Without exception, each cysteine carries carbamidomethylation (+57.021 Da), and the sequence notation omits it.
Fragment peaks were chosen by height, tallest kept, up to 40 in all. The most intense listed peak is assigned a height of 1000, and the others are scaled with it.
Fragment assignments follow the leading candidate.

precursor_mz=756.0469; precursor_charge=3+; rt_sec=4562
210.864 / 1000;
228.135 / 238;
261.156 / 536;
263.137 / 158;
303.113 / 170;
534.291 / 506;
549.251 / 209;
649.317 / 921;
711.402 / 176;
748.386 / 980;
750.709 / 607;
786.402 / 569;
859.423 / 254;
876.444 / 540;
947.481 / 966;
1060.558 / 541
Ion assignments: {"y(3)": 261.156, "y(6)": 534.291, "y(7)": 649.317, "y(8)": 748.386, "y(9)": 876.444, "y(10)": 947.481, "y(11)": 1060.558, "b(3)": 303.113, "b(5)": 549.251, "y(9)-NH3": 859.423, "y(16)-H2O²⁺": 786.402, "VQ internal": 228.135}
Interpretation: GMNFVQMPTSLLAQVDSSVGGK (90%)
Mods: none | Elemental formula: C97H160N26O32S2 | Monoisotopic mass: 2265.1133 Da | Matched intensity: 77% | Protein: 3-dehydroquinate synthase (aroB, Q57AM9) | Species: Brucella abortus | Precursor neutral mass: 2265.119 Da

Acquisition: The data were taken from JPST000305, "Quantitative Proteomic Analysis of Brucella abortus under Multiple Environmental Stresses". In terms of species, the sample is from Brucella abortus. Sample conditions: strain: 104-M; material: cells. The peptides result from digestion with trypsin. Note that the instrument was Q Exactive.